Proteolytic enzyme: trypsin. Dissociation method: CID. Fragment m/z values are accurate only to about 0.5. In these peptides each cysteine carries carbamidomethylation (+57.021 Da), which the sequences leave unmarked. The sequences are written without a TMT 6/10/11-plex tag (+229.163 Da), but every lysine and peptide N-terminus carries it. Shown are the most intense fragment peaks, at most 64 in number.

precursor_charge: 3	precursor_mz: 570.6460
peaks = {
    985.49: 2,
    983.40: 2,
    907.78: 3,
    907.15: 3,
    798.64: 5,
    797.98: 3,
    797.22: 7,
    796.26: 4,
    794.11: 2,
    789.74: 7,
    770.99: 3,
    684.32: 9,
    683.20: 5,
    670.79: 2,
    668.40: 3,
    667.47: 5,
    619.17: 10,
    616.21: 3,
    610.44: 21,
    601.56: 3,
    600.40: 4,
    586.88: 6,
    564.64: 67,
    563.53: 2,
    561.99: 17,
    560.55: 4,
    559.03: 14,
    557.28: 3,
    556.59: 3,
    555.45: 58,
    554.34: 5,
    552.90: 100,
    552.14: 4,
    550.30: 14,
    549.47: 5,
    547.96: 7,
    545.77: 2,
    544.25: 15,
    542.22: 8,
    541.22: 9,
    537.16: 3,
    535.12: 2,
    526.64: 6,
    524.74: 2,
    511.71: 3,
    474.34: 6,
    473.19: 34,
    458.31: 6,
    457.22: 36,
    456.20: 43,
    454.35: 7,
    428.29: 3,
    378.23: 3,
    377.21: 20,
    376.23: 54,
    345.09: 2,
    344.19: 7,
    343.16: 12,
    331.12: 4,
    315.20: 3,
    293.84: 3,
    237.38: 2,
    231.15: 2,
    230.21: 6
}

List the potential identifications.
GSYWAIDTNPK
Match confidence: 0.95

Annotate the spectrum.
y1 = 376.23; y1 13C = 377.21; y2-NH3 = 456.20; y2 = 473.19; y2 13C = 474.34; b3 = 537.16; b8^2+ = 561.99; p-H2O^3+ = 564.64; b9-H2O^2+ = 610.44; b9^2+ = 619.17

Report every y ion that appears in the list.
y1 and y2.